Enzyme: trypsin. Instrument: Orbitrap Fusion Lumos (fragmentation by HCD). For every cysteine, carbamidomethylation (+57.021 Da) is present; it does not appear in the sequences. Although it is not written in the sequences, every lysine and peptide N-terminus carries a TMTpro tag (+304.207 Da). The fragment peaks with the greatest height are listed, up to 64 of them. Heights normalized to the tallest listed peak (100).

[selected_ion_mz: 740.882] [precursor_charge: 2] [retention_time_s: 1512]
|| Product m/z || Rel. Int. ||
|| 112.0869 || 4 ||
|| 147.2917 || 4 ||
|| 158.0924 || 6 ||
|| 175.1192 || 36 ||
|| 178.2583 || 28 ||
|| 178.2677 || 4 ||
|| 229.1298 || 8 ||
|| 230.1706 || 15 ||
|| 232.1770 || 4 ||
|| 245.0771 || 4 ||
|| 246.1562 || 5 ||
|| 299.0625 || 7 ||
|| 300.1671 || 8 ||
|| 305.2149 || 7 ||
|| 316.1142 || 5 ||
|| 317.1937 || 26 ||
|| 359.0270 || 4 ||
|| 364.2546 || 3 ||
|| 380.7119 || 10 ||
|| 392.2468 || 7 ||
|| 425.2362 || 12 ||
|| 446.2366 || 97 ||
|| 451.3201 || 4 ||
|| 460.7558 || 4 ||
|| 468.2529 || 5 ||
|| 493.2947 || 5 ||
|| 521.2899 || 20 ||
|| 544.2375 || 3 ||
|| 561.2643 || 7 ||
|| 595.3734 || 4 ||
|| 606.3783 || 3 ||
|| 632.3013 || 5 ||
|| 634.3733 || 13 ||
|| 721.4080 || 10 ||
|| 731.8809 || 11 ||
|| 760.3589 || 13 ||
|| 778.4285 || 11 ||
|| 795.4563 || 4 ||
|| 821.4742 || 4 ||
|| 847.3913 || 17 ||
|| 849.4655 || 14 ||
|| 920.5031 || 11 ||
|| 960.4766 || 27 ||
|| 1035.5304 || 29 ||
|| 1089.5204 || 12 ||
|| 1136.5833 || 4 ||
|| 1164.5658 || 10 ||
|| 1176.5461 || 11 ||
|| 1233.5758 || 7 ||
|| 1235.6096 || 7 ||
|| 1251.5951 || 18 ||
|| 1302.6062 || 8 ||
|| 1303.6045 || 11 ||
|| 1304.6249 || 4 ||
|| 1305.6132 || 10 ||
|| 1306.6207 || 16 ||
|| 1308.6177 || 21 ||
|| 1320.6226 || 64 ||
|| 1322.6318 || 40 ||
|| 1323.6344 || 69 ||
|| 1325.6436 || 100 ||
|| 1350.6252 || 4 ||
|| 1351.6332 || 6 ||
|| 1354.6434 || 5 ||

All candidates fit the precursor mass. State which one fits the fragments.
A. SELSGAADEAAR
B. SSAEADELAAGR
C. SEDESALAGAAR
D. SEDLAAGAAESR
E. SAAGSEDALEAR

A; SELSGAADEAAR. Counting the matched b and y ions gives 20 for A, 4 for B, 10 for C, 6 for D and 6 for E.

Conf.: 0.99
Labelled peaks:
- 112.0869: imm(R-NH3)
- 158.0924: y1-NH3
- 175.1192: y1
- 229.1298: y2-NH3
- 245.0771: DE internal
- 246.1562: y2
- 300.1671: y3-NH3
- 305.2149: whole tag
- 316.1142: ADE internal
- 317.1937: y3
- 364.2546: a1
- 392.2468: b1
- 446.2366: y4
- 493.2947: a2
- 521.2899: b2
- 544.2375: y5-NH3
- 561.2643: y5
- 606.3783: a3
- 632.3013: y6
- 634.3733: b3
- 721.4080: b4
- 731.8809: precursor-H2O²⁺
- 760.3589: y8
- 778.4285: b5
- 821.4742: a6
- 847.3913: y9
- 849.4655: b6
- 920.5031: b7
- 960.4766: y10
- 1035.5304: b8
- 1089.5204: y11
- 1136.5833: a9
- 1164.5658: b9
- 1235.6096: b10